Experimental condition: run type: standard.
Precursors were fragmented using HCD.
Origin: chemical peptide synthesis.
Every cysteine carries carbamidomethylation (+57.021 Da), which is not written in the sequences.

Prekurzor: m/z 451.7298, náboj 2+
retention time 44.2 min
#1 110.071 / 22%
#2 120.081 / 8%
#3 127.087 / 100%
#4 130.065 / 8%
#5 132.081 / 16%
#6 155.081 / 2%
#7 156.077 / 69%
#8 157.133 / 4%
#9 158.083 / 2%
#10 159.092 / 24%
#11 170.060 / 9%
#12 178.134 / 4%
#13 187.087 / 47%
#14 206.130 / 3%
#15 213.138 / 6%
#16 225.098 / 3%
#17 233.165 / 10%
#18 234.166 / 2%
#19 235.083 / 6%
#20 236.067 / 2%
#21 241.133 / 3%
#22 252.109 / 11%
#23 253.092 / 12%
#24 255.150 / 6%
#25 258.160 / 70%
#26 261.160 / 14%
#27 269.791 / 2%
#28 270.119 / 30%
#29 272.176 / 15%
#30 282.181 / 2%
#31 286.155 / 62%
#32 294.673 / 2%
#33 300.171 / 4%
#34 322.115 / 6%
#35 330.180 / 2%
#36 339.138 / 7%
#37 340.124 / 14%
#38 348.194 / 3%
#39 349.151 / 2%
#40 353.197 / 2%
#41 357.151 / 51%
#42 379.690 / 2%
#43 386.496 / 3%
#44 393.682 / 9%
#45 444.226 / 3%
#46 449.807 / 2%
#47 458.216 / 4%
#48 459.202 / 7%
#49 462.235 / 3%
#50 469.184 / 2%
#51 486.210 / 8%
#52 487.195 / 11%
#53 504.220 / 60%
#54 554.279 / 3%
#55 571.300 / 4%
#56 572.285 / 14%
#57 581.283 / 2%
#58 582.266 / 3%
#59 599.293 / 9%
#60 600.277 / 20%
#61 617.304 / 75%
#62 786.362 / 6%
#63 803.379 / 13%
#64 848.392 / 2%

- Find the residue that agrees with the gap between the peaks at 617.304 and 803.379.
  A gap of 186.075 fits tryptophan (W), residue mass 186.079.

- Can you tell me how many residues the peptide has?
  7 residues in total.

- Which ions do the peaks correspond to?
  156.077,y1+
270.119,y2+
357.151,y3+
504.220,y4+
617.304,y5+
803.379,y6+
286.155,b2+
252.109,y2-H2O+
253.092,y2-NH3+
339.138,y3-H2O+
340.124,y3-NH3+
486.210,y4-H2O+
487.195,y4-NH3+
599.293,y5-H2O+
600.277,y5-NH3+
786.362,y6-NH3+
393.682,y6-NH3++
258.160,a2+
233.165,internal-LF-CO
261.160,internal-LF
272.176,internal-WL-CO
300.171,internal-WL
330.180,internal-LFS-H2O
348.194,internal-LFS
349.151,internal-FSN
462.235,internal-LFSN
110.071,imm H
120.081,imm F
159.092,imm W
234.166,internal-LF-CO 13C

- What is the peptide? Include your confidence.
  VWLFSNH 0.99

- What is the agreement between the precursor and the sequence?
  That is an error of +0.5 ppm, since the calculated m/z is 451.7296.

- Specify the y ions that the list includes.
  y1, y2, y3, y4, y5 and y6.

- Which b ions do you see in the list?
  b2.

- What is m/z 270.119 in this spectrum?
  m/z 270.119 = y2+; the last 2 residues (NH), charge 1+.